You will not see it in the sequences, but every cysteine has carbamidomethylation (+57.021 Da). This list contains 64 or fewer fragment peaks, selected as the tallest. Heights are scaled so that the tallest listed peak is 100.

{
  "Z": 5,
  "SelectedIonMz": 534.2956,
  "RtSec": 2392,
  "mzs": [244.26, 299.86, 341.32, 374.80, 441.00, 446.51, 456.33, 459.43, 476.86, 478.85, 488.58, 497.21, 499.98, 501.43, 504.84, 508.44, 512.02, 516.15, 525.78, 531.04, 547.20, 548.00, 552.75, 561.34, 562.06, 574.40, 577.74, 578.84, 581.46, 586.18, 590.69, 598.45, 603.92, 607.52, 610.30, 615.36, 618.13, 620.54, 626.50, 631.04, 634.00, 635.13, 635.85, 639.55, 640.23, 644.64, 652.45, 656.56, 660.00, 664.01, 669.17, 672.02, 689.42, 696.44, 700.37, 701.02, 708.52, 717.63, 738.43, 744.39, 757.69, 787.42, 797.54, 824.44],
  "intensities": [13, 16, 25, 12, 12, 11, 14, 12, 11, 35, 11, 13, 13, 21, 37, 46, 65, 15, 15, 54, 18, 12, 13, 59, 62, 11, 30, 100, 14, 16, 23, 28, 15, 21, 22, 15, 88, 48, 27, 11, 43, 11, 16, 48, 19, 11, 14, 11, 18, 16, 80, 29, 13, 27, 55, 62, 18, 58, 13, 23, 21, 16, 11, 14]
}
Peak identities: 244.26 [y2]; 341.32 [y3]; 478.85 [y13+++]; 531.04 [precursor-H2O^5]; 561.34 [b10++]; 618.13 [b11++]; 620.54 [y11++]; 669.17 [y12++]; 696.44 [y6 or b6-H2O]; 717.63 [y13++]; 824.44 [y7]
Top hit: IPVKFEAHAQIPPSEAKKPEEPPK
Conf.: 0.99
Chemical formula: C123H195N31O35
Theoretical neutral mass: 2666.4432 Da
Explained intensity: 29%
Cleavages seen: 7 of 23
From protein: Heat shock protein beta-1 (HSPB1, A0A6J0UIY8)

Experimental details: Organism of origin: Pogona vitticeps. Protease for the digest: trypsin. Acquisition instrument: Orbitrap Fusion Lumos. Fragment tolerance: 0.5 m/z.